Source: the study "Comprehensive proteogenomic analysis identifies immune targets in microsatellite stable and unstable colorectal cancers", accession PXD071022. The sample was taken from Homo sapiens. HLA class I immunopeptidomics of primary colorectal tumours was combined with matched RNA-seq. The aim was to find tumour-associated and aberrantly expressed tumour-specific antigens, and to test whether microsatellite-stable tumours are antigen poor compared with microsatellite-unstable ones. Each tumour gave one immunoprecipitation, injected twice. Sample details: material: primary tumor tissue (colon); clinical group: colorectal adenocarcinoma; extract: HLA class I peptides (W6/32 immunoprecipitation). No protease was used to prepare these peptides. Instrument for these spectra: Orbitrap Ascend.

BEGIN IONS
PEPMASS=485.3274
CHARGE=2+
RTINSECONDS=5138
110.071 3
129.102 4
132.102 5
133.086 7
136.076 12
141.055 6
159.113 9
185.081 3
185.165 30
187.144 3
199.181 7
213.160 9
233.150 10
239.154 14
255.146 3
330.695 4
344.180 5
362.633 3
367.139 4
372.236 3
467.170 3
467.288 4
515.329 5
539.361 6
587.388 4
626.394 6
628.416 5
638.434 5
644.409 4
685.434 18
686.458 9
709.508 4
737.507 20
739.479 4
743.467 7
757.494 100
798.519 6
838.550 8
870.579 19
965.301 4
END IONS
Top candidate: VLAVRVVTL (prob. 0.99)
Formula: C45H84N12O11
Theoretical neutral mass: 968.6383 Da
Error: +2.1 ppm
Matched intensity: 61%
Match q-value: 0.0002
Protein's organism: Homo sapiens
Precursor neutral mass: 968.640 Da
Marked peaks: 132.102 = y1; 185.165 = a2; 213.160 = b2; 233.150 = y2; 539.361 = b5; 587.388 = y5; 638.434 = b6; 686.458 = y6; 709.508 = a7; 737.507 = b7; 739.479 = y7-H2O; 757.494 = y7; 838.550 = b8; 870.579 = y8